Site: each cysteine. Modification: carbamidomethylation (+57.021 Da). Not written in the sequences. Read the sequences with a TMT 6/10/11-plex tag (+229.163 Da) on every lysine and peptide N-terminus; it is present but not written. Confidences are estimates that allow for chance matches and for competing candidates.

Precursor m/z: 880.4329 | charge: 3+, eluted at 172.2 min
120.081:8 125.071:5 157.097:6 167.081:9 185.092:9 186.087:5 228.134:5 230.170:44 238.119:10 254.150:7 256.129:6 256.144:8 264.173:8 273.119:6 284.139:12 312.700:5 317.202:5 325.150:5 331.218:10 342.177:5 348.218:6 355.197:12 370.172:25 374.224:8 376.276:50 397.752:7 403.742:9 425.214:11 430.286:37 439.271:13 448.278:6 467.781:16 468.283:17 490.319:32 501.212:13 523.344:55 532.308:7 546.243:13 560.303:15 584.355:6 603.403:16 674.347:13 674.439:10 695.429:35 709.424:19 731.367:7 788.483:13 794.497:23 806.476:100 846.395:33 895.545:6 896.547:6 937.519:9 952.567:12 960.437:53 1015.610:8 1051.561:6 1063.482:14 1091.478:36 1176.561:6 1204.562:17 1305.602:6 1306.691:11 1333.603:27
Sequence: SGWNGDNMLEPSANMPWFK (99%)
Mods: only the fixed ones | Monoisotopic mass: 2638.2714 Da | Bonds covered: 16 of 18 | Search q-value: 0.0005 | Measured neutral mass: 2638.277 Da | Peptide ends: one end was not made by the enzyme
Annotation: 806.476 [y4], 523.344 [y2], 960.437 [b7], 376.276 [y1], 230.170 [tag ion], 1091.478 [b8], 846.395 [b6], 1333.603 [b10], 370.172 [int(PSAN)], 709.424 [y3], 1204.562 [b9], 560.303 [b3], 1063.482 [a8], 501.212 [int(PSANM)], 674.347 [b4], 284.139 [int(PW)], 1306.691 [y9], 238.119 [int(PSA-H2O)], 167.081 [int(PS-H2O)], 185.092 [int(PS)], 937.519 [y5], 403.742 [y4^2], 256.144 [int(PW-CO)], 374.224 [b2], 120.081 [Imm-F], 731.367 [b5], 532.308 [a3], 1051.561 [y6], 273.119 [int(SAN)], 1305.602 [a10], 256.129 [int(PSA)], 1176.561 [a9], 157.097 [int(PS-CO)], 186.087 [int(AN)], 317.202 [b1]

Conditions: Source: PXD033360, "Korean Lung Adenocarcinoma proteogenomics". Sample organism: Homo sapiens. Peptides were generated by digestion with trypsin. Instrument and fragmentation method: Q Exactive, HCD.